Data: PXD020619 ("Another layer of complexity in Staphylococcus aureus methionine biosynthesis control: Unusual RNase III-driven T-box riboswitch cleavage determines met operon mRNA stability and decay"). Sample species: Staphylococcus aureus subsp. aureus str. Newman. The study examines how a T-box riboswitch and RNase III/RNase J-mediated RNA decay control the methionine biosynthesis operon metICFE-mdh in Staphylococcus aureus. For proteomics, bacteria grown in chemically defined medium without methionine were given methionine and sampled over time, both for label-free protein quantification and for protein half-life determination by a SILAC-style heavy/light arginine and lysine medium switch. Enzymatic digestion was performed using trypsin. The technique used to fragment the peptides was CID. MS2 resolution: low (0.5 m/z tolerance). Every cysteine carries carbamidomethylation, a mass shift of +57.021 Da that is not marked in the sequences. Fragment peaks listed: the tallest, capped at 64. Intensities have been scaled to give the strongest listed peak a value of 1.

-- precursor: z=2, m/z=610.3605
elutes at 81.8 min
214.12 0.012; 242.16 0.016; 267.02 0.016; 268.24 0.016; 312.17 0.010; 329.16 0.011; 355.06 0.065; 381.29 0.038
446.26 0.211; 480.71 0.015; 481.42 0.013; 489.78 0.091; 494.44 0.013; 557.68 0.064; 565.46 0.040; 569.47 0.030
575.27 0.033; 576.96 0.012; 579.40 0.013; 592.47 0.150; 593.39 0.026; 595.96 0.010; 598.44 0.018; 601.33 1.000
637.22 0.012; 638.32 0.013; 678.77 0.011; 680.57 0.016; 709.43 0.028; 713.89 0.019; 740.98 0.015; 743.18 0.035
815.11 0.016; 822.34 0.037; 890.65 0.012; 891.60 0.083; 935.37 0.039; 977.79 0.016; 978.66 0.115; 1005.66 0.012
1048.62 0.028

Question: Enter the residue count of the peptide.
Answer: 11 residues.

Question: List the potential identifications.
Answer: QLSPNDAILLK[Label:13C(6)15N(2)] [near certain]

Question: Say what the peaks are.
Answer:
y3	381.29
y8++	446.26
y9++	489.78
y4	494.44
y5	565.46
prec-H2O++	601.33
b7-NH3	709.43
b8-NH3	822.34
y8	891.60
y9	978.66
b10-NH3	1048.62

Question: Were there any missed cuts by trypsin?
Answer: Count: 0.